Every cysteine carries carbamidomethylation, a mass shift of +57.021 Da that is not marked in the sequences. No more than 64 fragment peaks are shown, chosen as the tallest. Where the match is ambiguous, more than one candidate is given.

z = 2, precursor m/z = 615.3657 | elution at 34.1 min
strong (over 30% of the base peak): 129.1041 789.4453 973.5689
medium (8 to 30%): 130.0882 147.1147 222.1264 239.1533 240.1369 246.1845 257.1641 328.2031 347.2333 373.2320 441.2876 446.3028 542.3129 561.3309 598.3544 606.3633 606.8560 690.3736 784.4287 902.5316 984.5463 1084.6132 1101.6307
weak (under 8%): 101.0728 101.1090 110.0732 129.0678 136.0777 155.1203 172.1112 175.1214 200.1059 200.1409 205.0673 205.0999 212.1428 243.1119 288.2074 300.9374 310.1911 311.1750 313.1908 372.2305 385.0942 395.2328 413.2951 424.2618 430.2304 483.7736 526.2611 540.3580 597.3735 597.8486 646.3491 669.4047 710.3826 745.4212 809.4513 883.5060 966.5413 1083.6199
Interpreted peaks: 147.1147 (y1 +K) | 246.1845 (y2 +V) | 347.2333 (y3 +T) | 446.3028 (y4 +V) | 561.3309 (y5 +D) | 690.3736 (y6 +E) | 789.4453 (y7 +V) | 902.5316 (y8 +I) | 973.5689 (y9 +A) | 1101.6307 (y10 +Q) | 257.1641 (b2 +KQ) | 328.2031 (b3 +A) | 441.2876 (b4 +I) | 540.3580 (b5 +V) | 669.4047 (b6 +E) | 784.4287 (b7 +D) | 883.5060 (b8 +V) | 984.5463 (b9 +T) | 1083.6199 (b10 +V) | 542.3129 (b10++) | 129.1041 (y1-H2O) | 130.0882 (y1-NH3) | 239.1533 (b2-H2O) | 240.1369 (b2-NH3) | 310.1911 (b3-H2O) | 311.1750 (b3-NH3) | 424.2618 (b4-NH3) | 966.5413 (b9-H2O) | 483.7736 (b9-H2O++) | 101.1090 (a1) | 413.2951 (a4) | 606.3633 (precursor-H2O++) | 606.8560 (precursor-NH3++) | 172.1112 (internal QA-CO) | 200.1059 (internal QA) | 313.1908 (internal QAI) | 101.0728 (Imm-Q)
Call: KQAIVEDVTVK
Chance of being right: 0.99
Mods: none
Matched intensity: 79%
Bonds covered: 10 of 10
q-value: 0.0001
Protein: Large ribosomal subunit protein uL10 (rplJ, A0AAW9JVB0)
Measured neutral mass: 1228.717 Da
Order taken from the database: none

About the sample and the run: Sample details: material: bacterial cells; medium: meat simulation medium; time: exponential growth phase. Enzyme used for proteolysis: trypsin. Recorded with HCD fragmentation (instrument: Q Exactive HF-X).